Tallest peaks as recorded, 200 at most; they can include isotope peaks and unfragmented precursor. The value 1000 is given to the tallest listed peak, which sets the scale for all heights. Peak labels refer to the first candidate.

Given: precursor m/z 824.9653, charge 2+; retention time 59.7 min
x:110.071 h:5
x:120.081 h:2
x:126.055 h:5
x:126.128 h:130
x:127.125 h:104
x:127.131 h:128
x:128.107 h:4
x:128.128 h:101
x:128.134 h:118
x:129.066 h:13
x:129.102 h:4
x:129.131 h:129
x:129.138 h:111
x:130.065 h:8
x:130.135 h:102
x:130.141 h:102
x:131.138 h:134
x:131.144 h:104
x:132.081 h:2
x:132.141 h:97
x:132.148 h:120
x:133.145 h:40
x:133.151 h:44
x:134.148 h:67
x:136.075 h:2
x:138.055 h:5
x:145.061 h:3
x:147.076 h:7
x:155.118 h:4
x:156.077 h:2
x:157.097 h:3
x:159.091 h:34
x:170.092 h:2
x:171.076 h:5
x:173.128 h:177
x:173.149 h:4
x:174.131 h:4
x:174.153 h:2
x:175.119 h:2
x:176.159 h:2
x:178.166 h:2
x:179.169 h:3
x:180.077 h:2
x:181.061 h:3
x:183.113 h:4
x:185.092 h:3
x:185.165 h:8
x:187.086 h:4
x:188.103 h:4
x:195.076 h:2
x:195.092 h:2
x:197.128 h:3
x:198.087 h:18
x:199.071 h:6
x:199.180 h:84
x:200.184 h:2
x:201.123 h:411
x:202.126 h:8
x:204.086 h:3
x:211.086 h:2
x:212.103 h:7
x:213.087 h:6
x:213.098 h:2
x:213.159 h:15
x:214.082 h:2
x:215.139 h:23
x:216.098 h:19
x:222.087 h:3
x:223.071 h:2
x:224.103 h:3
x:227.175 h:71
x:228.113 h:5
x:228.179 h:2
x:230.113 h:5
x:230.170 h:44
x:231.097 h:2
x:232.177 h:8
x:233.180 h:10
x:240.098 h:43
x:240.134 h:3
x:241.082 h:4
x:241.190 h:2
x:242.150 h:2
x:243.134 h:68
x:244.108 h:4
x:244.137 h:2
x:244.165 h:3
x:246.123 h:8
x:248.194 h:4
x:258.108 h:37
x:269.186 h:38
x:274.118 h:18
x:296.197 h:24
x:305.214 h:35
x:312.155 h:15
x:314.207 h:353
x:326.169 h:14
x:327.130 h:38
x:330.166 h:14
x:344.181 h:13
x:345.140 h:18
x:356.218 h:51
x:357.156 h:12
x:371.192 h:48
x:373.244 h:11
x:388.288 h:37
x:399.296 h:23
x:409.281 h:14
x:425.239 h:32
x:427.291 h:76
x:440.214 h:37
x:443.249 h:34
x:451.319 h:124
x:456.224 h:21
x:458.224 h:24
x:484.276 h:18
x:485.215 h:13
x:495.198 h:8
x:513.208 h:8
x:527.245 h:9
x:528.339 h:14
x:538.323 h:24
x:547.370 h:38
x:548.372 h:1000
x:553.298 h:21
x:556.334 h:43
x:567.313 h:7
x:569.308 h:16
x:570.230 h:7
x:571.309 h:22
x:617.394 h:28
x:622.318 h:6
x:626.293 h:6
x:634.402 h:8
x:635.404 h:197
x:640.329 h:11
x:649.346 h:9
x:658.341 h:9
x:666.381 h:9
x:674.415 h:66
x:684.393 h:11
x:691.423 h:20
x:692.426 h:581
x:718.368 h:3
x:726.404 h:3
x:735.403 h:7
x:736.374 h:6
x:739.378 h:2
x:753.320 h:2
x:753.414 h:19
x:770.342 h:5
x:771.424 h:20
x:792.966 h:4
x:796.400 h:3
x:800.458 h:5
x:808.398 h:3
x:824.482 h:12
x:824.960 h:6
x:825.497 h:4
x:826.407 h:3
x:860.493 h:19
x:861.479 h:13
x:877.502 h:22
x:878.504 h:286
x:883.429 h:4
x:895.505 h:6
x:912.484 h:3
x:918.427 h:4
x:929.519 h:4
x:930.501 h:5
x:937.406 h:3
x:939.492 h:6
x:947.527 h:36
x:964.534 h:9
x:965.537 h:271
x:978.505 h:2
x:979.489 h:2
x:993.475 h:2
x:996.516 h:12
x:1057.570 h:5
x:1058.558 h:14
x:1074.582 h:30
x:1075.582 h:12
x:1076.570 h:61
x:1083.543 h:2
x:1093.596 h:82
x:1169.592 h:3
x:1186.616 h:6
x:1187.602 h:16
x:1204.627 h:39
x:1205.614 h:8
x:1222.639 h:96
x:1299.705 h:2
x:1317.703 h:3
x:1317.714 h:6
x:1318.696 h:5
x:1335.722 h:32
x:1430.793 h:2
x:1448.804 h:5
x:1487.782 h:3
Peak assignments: [(451.319, "y1"), (548.372, "y2"), (635.404, "y3"), (692.426, "y4"), (878.504, "y5"), (965.537, "y6"), (1093.596, "y7"), (1222.639, "y8"), (1335.722, "y9"), (1448.804, "y10"), (201.123, "b2"), (314.207, "b3"), (427.291, "b4"), (556.334, "b5"), (684.393, "b6"), (771.424, "b7"), (617.394, "y3-H2O"), (674.415, "y4-H2O"), (860.493, "y5-H2O"), (861.479, "y5-NH3"), (947.527, "y6-H2O"), (1076.570, "y7-NH3"), (1204.627, "y8-H2O"), (1205.614, "y8-NH3"), (1317.714, "y9-H2O"), (1318.696, "y9-NH3"), (1430.793, "y10-H2O"), (183.113, "b2-H2O"), (296.197, "b3-H2O"), (409.281, "b4-H2O"), (538.323, "b5-H2O"), (666.381, "b6-H2O"), (753.414, "b7-H2O"), (939.492, "b8-H2O"), (996.516, "b9-H2O"), (1083.543, "b10-H2O"), (173.128, "a2"), (399.296, "a4"), (528.339, "a5"), (824.960, "precursor^2"), (145.061, "internal-GS"), (157.097, "internal-SP-CO"), (185.092, "internal-SP"), (185.165, "internal-VI-CO"), (188.103, "internal-QS-CO"), (198.087, "internal-QS-H2O"), (199.180, "internal-II-CO"), (213.159, "internal-VI"), (215.139, "internal-IE-CO"), (216.098, "internal-QS"), (227.175, "internal-II"), (230.113, "internal-EQ-CO"), (240.098, "internal-EQ-H2O"), (243.134, "internal-IE"), (244.108, "internal-WG"), (246.123, "internal-SW-CO"), (258.108, "internal-EQ"), (274.118, "internal-SW"), (327.130, "internal-EQS-H2O"), (345.140, "internal-EQS"), (356.218, "internal-IIE"), (371.192, "internal-IEQ"), (458.224, "internal-IEQS"), (484.276, "internal-IIEQ"), (159.091, "immonium W"), (305.214, "cleaved tag"), (126.128, "tag reporter"), (127.125, "tag reporter"), (127.131, "tag reporter"), (128.128, "tag reporter"), (128.134, "tag reporter"), (129.131, "tag reporter"), (129.138, "tag reporter"), (130.135, "tag reporter"), (130.141, "tag reporter"), (131.138, "tag reporter"), (131.144, "tag reporter"), (132.141, "tag reporter"), (132.148, "tag reporter"), (133.145, "tag reporter"), (133.151, "tag reporter"), (134.148, "tag reporter"), (174.131, "a2 isotope"), (200.184, "internal-II-CO isotope"), (202.126, "b2 isotope"), (228.179, "internal-II isotope"), (244.137, "internal-IE isotope")]
Likeliest peptide: TVIIEQSWGSPK(tmtpro) (99%)
Molecular formula: C69[13C]7H122N16[15N]2O22 | Calculated mass: 1647.9157 Da | Intensity explained: 87% | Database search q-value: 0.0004 | Precursor neutral mass: 1647.916 Da | Order not fixed by the main ion series: T1-V2

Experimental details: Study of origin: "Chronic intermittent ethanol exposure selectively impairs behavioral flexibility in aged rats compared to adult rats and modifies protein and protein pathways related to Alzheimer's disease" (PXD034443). Source species: Rattus norvegicus. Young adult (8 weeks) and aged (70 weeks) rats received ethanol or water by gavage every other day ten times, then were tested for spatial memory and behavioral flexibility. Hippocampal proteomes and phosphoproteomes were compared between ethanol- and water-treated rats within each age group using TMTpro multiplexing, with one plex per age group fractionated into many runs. The sample: material: hippocampus; time: young adult (8 weeks old at start); tmt mix: ethanol gavage and water gavage rats; fraction: 23. Enzymatic digestion was performed using trypsin. The measurements were made on Q Exactive HF.